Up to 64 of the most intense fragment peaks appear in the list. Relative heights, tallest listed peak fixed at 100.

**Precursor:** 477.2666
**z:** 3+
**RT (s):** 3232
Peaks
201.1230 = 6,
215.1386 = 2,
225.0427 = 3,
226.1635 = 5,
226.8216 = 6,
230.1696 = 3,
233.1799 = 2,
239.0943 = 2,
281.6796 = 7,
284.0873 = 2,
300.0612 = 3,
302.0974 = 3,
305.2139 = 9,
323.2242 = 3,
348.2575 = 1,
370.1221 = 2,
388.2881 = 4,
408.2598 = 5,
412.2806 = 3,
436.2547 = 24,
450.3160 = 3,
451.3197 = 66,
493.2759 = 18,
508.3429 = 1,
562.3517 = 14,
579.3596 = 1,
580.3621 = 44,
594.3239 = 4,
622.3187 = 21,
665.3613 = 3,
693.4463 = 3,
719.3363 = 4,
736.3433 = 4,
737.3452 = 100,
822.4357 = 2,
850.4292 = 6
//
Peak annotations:
451.3197	y1 +K(tmtpro)
226.1635	y1++
580.3621	y2 +E
693.4463	y3 +L
436.2547	b1 +(tmtpro)-M
493.2759	b2 +G
622.3187	b3 +E
737.3452	b4 +D
850.4292	b5 +L
562.3517	y2-H2O
281.6796	y2-H2O++
719.3363	b4-H2O
408.2598	a1
594.3239	a3
822.4357	a5
284.0873	GED-H2O internal
302.0974	GED internal
305.2139	cleaved tag
Candidates:
* (tmtpro)-MGEDLEK(tmtpro) | confident, 99%
Formula: C49[13C]14H106N10[15N]4O20S; Calculated mass: 1428.7780 Da; Explained intensity: 87%; Bond coverage: 6 of 6; Neutral mass: 1428.778 Da

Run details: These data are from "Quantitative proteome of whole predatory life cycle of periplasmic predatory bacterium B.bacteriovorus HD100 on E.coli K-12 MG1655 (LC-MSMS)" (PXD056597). Organism(s): Bdellovibrio bacteriovorus HD100. The digest was prepared with trypsin. Which instrument? Orbitrap Fusion Lumos.